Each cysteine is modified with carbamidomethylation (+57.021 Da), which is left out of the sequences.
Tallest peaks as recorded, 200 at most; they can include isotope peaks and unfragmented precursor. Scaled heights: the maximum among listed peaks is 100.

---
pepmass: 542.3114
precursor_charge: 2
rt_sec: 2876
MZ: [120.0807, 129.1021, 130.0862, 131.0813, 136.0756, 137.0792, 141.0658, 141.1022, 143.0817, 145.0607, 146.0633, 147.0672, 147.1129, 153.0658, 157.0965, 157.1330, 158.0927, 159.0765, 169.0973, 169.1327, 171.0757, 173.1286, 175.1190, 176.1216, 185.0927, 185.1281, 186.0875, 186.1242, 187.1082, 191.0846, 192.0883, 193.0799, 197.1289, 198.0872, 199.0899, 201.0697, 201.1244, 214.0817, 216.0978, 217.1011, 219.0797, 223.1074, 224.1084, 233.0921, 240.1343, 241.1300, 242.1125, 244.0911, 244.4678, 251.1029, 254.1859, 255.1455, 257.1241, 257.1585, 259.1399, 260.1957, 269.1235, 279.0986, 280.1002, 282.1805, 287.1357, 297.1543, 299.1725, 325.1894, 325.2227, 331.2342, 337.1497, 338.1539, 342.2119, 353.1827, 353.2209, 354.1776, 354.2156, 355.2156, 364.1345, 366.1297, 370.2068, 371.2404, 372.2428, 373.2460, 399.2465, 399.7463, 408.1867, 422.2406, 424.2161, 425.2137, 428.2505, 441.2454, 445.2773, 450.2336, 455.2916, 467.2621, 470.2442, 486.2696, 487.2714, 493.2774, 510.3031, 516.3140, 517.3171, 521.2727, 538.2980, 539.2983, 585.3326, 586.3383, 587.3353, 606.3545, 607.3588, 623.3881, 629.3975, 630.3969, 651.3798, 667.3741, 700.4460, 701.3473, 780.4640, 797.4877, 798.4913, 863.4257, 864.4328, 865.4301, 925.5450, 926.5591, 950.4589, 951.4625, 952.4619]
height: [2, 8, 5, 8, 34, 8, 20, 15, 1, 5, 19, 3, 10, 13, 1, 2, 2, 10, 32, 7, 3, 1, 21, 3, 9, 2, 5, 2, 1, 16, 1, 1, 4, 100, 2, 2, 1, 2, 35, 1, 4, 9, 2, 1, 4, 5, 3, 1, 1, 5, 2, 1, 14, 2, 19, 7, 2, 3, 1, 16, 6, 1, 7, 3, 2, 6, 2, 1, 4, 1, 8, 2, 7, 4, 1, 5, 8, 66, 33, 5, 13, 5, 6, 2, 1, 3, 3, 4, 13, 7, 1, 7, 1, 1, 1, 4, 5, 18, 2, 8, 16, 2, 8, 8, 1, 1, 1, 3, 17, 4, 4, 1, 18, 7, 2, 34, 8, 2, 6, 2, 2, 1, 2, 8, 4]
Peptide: ASGAPAIANALK
Confidence in the match: 99%
Modifications: none
Calculated mass: 1082.6084 Da
Matched intensity: 47%
Bond coverage: 9 of 11
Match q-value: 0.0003
Source protein: Glycine reductase complex protein GrdD (grdD, Q73R52)
Position in protein: 261-272
Taxon: Treponema denticola
Residues the ladder does not order: A1-S2, P5-A6
Peak identities:
- y1-H2O, 129.1021
- y1-NH3, 130.0862
- a2, 131.0813
- b2-H2O, 141.0658
- y1, 147.1129
- b2, 159.0765
- b3-H2O, 198.0872
- b3-H2O isotope, 199.0899
- b3, 216.0978
- b3 isotope, 217.1011
- internal APA, 240.1343
- internal ANA, 257.1241
- a4, 259.1399
- y2, 260.1957
- b4-H2O, 269.1235
- internal PAI, 282.1805
- b4, 287.1357
- internal GAPA, 297.1543
- internal IAN, 299.1725
- y3, 331.2342
- y7-NH3++, 342.2119
- internal APAI, 353.2209
- internal AIAN, 370.2068
- y8++, 399.2465
- y8++ isotope, 399.7463
- y4-NH3, 428.2505
- y4, 445.2773
- internal PAIAN, 467.2621
- y5, 516.3140
- y5 isotope, 517.3171
- internal PAIANA, 538.2980
- internal PAIANA isotope, 539.2983
- y6, 629.3975
- y6 isotope, 630.3969
- y8-NH3, 780.4640
- y8, 797.4877
- y8 isotope, 798.4913
- y10, 925.5450
Apparently also in the isolation window: MSYDVDPVR, charge 2, m/z 541.25; its peaks: y1 175.1190, b2 219.0797, y3 371.2404, y4 486.2696, y5 585.3326, y7 863.4257, y8 950.4589

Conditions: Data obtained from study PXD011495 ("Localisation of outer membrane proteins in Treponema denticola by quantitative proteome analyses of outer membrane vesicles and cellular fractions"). The sample was obtained from Treponema denticola ATCC 35405. Recorded for this sample: strain: ATCC 35405. The protease here was trypsin. The instrument used was Q Exactive.